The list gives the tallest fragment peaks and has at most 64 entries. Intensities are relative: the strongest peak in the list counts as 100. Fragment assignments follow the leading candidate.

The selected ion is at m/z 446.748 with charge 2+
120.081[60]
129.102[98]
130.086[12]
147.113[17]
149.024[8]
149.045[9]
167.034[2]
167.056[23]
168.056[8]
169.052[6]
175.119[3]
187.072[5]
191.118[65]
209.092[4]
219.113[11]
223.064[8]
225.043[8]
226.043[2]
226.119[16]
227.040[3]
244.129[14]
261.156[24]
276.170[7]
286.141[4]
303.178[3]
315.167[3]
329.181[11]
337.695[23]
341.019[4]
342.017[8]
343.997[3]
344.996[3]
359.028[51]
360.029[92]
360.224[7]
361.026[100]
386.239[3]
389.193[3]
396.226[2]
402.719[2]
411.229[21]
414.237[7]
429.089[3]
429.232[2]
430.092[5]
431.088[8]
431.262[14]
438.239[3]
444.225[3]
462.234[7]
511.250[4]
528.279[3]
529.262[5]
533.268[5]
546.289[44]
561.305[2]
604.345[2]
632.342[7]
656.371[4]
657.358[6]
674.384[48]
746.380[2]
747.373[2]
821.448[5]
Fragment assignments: 120.081: imm F, 129.102: y1-18, 130.086: y1-17, 147.113: y1, 187.072: int(DA), 191.118: a2, 219.113: b2, 244.129: y2-17, 261.156: y2, 276.170: int(FK), 286.141: int(DAV), 315.167: int(KDA), 329.181: y6-17(2+), 337.695: y6(2+), 360.224: y3, 402.719: y7-17(2+), 411.229: y7(2+), 414.237: y4-17, 431.262: y4, 438.239: precursor-17(2+), 444.225: b4-18, 462.234: b4, 528.279: y5-18, 529.262: y5-17, 533.268: b5, 546.289: y5, 604.345: a6, 632.342: b6, 656.371: y6-18, 657.358: y6-17, 674.384: y6, 746.380: b7, 821.448: y7
Best hit: AFKDAVNK
Conf.: confident, 99%
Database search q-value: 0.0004
Protein: Bacterial DNA-binding family protein (C7S16_3582, A0AAW9D5C1)
Residues: 84-91
Organism: Burkholderia thailandensis

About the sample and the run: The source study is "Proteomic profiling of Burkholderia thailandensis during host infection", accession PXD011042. The study covers Homo sapiens and Burkholderia thailandensis. Sample details: extract: total lysate (input); fraction: gel band 10. Digestion enzyme: trypsin. MS/MS acquired on Q Exactive.